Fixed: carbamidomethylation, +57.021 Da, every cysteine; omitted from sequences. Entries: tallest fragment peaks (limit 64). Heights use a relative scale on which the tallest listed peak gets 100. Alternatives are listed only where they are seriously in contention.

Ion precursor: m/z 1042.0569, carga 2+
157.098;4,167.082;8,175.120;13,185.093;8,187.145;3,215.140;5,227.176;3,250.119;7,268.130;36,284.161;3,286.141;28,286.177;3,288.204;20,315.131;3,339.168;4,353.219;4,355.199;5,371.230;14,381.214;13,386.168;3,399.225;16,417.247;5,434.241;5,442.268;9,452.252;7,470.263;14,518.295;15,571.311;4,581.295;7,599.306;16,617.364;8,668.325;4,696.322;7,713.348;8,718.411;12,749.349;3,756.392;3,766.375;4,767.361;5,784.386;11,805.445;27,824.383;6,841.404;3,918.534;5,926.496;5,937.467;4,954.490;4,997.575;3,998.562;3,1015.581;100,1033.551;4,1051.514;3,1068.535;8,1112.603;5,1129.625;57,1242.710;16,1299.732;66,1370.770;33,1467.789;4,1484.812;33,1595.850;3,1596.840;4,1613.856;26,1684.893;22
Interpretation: PSTLAENAGLNPISTVTELR [firm]
Modified residues: none
Elemental formula: C89H151N25O32
Share of listed intensity explained: 95%
Protein match: T-complex protein 1 subunit delta (CCT4, P50991)
Organism: Homo sapiens
Measured neutral mass: 2082.099 Da
Order taken from the database: P1-S2
Assignments: 175.120 (y1), 288.204 (y2), 417.247 (y3), 518.295 (y4), 617.364 (y5), 718.411 (y6), 805.445 (y7), 918.534 (y8), 1015.581 (y9), 1129.625 (y10), 1242.710 (y11), 1299.732 (y12), 1370.770 (y13), 1484.812 (y14), 1613.856 (y15), 1684.893 (y16), 185.093 (b2), 286.141 (b3), 399.225 (b4), 470.263 (b5), 599.306 (b6), 713.348 (b7), 784.386 (b8), 841.404 (b9), 954.490 (b10), 1068.535 (b11), 997.575 (y9-H2O), 998.562 (y9-NH3), 1112.603 (y10-NH3), 1467.789 (y14-NH3), 1595.850 (y15-H2O), 1596.840 (y15-NH3), 167.082 (b2-H2O), 268.130 (b3-H2O), 381.214 (b4-H2O), 452.252 (b5-H2O), 581.295 (b6-H2O), 696.322 (b7-NH3), 766.375 (b8-H2O), 767.361 (b8-NH3), 824.383 (b9-NH3), 937.467 (b10-NH3), 1051.514 (b11-NH3), 157.098 (a2), 371.230 (a4), 442.268 (a5), 571.311 (a6), 756.392 (a8), 926.496 (a10), 1033.551 (prec-NH3^2), 187.145 (internal TL-CO), 215.140 (internal TL), 286.177 (internal TLA), 315.131 (internal AEN), 386.168 (internal AENA)

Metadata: Sample species: Homo sapiens. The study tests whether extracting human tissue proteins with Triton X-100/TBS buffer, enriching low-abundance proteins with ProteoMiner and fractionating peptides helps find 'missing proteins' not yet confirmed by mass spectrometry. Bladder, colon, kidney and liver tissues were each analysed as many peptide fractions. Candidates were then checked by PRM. Sample details: material: bladder tissue; method: LC-MS/MS, Q Exactive HF. Which fragmentation method? HCD.